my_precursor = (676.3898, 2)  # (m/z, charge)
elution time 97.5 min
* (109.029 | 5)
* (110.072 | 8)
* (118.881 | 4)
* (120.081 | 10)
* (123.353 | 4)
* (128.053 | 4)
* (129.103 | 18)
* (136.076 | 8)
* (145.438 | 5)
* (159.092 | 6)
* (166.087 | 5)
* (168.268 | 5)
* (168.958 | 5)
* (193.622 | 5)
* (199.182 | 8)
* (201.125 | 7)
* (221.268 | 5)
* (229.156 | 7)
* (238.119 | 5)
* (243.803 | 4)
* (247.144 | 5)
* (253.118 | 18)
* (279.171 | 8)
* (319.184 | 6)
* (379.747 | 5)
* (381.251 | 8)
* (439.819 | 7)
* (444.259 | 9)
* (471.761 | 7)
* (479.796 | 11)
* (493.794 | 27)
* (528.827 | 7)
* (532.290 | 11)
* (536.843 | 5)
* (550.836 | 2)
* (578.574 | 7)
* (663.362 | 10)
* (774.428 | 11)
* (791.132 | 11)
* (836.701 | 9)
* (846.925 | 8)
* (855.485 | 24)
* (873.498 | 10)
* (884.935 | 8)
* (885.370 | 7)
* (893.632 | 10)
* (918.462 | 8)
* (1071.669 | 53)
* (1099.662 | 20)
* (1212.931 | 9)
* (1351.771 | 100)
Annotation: 166.087 [y1] | 253.118 [y2] | 532.290 [b4] | 774.428 [b6] | 873.498 [b7] | 493.794 [b8²⁺] | 1099.662 [b9] | 855.485 [b7-H2O] | 1071.669 [a9] | 1351.771 [prec] | 120.081 [immonium F]
Candidate sequences:
  RFLDNKVLLSF 99%
Theoretical neutral mass: 1350.7660 Da
Error: -0.7 ppm
Bond coverage: 6 of 10
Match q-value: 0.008
Protein: 1-aminocyclopropane-1-carboxylate synthase-like protein 1 (ACCS, Q96QU6)
Organism: Homo sapiens
Neutral mass: 1350.765 Da
Order not fixed by the main ion series: R1-D4, N5-K6

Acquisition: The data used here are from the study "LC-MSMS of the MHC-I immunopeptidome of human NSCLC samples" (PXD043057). Source species: Homo sapiens. Sample conditions: material: lung tumor tissue; clinical group: non-small cell lung carcinoma; extract: MHC class I immunoprecipitation (W6/32), eluted peptides. The samples were not digested with a protease. MS/MS acquired on orbitrap.